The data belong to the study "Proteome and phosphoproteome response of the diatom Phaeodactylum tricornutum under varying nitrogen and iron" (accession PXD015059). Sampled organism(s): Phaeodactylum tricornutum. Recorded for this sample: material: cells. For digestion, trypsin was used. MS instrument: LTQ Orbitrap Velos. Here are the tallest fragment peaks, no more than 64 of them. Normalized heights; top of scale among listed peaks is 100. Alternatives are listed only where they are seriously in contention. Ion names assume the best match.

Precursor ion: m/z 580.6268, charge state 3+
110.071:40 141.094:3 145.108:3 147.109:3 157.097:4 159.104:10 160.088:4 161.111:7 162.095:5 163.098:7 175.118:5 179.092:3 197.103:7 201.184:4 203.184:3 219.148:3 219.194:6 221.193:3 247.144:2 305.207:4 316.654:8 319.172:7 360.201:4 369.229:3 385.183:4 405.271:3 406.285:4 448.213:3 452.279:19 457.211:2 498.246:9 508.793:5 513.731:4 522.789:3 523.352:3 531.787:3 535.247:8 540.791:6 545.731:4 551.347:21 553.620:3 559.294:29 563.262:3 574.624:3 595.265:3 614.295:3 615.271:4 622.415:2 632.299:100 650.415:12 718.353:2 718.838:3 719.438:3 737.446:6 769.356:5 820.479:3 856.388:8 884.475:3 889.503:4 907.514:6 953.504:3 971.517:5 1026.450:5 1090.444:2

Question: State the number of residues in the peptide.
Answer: It contains 13 residues.

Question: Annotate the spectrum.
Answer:
m/z 175.118: y(1)
m/z 319.172: y(3)
m/z 160.088: y(3)²⁺
m/z 448.213: y(4)
m/z 535.247: y(5)
m/z 632.299: y(6)
m/z 316.654: y(6)²⁺
m/z 769.356: y(7)
m/z 385.183: y(7)²⁺
m/z 856.388: y(8)
m/z 1090.444: y(10)
m/z 545.731: y(10)²⁺
m/z 595.265: y(11)²⁺
m/z 452.279: b(1)
m/z 551.347: b(2)
m/z 650.415: b(3)
m/z 737.446: b(4)
m/z 884.475: b(5)
m/z 971.517: b(6)
m/z 614.295: y(6)-H2O
m/z 615.271: y(6)-NH3
m/z 1026.450: y(10)-CH4SO
m/z 513.731: y(10)-CH4SO²⁺
m/z 563.262: y(11)-CH4SO²⁺
m/z 719.438: b(4)-H2O
m/z 820.479: b(5)-CH4SO
m/z 907.514: b(6)-CH4SO
m/z 953.504: b(6)-H2O
m/z 523.352: a(2)
m/z 622.415: a(3)
m/z 559.294: precursor-CH4SO³⁺
m/z 574.624: precursor-H2O³⁺
m/z 110.071: Imm-H

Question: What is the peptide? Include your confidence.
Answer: [+304.2054]-FVVSM[+15.9949]SHPSESGR
Confidence in the match: 99%

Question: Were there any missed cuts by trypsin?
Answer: None present.